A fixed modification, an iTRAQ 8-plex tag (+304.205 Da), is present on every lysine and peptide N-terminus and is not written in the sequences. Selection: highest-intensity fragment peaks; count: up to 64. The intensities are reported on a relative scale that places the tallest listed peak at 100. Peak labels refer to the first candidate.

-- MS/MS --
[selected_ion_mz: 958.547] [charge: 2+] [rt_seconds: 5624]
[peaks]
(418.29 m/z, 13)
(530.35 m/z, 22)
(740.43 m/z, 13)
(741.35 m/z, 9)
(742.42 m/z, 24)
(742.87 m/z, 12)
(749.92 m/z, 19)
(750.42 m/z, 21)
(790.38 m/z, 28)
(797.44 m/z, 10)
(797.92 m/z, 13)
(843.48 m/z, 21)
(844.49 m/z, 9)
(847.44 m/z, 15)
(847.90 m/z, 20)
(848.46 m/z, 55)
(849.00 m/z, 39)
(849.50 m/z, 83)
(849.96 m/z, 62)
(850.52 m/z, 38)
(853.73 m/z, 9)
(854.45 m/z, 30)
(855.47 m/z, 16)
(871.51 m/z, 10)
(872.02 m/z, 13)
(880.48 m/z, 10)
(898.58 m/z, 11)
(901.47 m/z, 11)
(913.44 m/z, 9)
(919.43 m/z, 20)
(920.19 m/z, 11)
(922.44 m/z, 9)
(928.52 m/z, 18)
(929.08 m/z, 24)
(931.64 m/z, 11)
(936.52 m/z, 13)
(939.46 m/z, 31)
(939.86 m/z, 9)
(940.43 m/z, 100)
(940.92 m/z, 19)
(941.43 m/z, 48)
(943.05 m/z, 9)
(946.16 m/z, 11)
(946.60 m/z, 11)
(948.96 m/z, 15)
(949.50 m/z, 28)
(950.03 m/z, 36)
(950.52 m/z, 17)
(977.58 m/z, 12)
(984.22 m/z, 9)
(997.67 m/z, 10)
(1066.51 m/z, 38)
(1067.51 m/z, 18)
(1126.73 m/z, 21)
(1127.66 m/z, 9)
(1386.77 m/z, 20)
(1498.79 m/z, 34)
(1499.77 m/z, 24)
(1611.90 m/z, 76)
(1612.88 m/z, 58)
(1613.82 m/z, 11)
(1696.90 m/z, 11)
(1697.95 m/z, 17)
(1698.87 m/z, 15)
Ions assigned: 530.35: y_4; 790.38: y_6; 919.43: y_7; 1066.51: y_8; 1498.79: y_9; 749.92: y_9(2+); 418.29: b_1; 997.67: b_3; 1126.73: b_4; 1386.77: b_6; 871.51: b_9(2+); 1611.90: b_8-17; 949.50: prec-18(2+); 1067.51: y_8 13C; 1127.66: b_4 13C; 1499.77: y_9 13C; 1612.88: b_8-17 13C
Top candidate: IKFEMEQNLR (99%)
Mods: only the fixed ones; Formula: C71[13C]14H142N22[15N]2O23S; Monoisotopic mass: 1915.0811 Da; Matched intensity: 31%; Species: Homo sapiens; Neutral mass: 1915.079 Da

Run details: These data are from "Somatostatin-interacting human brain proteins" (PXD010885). Derived from Homo sapiens. Conditions of this sample: material: brain frontal lobe extract; clinical group: non-dementia postmortem; extract: streptavidin affinity capture eluate with biotinylated somatostatin peptide baits; mixed baits: SST28, SST14, SST14Δ7–10 control. The digesting enzyme was trypsin. Precursors were fragmented using CID; instrument: Orbitrap Fusion ETD. MS2 resolution: low (0.5 m/z tolerance).